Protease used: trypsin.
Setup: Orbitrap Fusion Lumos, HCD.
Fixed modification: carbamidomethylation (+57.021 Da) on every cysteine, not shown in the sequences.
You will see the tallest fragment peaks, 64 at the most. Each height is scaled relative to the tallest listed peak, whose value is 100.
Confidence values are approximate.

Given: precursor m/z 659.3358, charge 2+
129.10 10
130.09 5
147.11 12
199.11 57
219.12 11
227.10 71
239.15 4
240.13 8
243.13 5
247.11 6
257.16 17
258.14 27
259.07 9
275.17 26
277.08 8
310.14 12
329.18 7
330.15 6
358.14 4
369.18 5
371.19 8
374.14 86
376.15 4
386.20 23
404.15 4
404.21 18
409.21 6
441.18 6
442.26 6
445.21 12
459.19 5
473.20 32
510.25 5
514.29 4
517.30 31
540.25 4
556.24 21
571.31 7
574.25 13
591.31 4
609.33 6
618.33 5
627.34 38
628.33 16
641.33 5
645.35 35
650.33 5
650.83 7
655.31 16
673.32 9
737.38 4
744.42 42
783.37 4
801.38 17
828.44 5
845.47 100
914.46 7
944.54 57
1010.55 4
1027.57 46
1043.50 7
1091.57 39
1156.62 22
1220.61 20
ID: PEM[Oxidation]VTVQLEQK (secure)
Mods: oxidation on M3 | Formula: C56H96N14O20S | Calculated monoisotopic mass: 1316.6646 Da | Cleavages seen: 10 of 10 | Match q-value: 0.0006
Peak identities: y1 +K = 147.11; y2 +Q = 275.17; y3 +E = 404.21; y4 +L = 517.30; y5 +Q = 645.35; y6 +V = 744.42; y7 +T = 845.47; y8 +V = 944.54; y9 +M[Oxidation] = 1091.57; y10 +E = 1220.61; b2 +PE = 227.10; b3 +M[Oxidation] = 374.14; b4 +V = 473.20; b5 +T = 574.25; b6 +V = 673.32; b7 +Q = 801.38; b8 +L = 914.46; b9 +E = 1043.50; y1-18 = 129.10; y1-17 = 130.09; y2-18 = 257.16; y2-17 = 258.14; y3-18 = 386.20; y5-18 = 627.34; y5-17 = 628.33; y7-17 = 828.44; y9-64 = 1027.57; y10-64 = 1156.62; b3-64 = 310.14; b4-64 = 409.21; b5-64 = 510.25; b5-18 = 556.24; b6-64 = 609.33; b6-18 = 655.31; b7-64 = 737.38; b7-18 = 783.37; a2 = 199.11; a4 = 445.21; p-18^2 = 650.33; p-17^2 = 650.83; internal M[Oxidation]V-28 = 219.12; internal LE = 243.13; internal M[Oxidation]V = 247.11; internal EM[Oxidation]-18 = 259.07; internal EM[Oxidation] = 277.08; internal TVQ = 329.18; internal EM[Oxidation]V-18 = 358.14; internal QLE = 371.19; internal EM[Oxidation]V = 376.15; internal TVQL = 442.26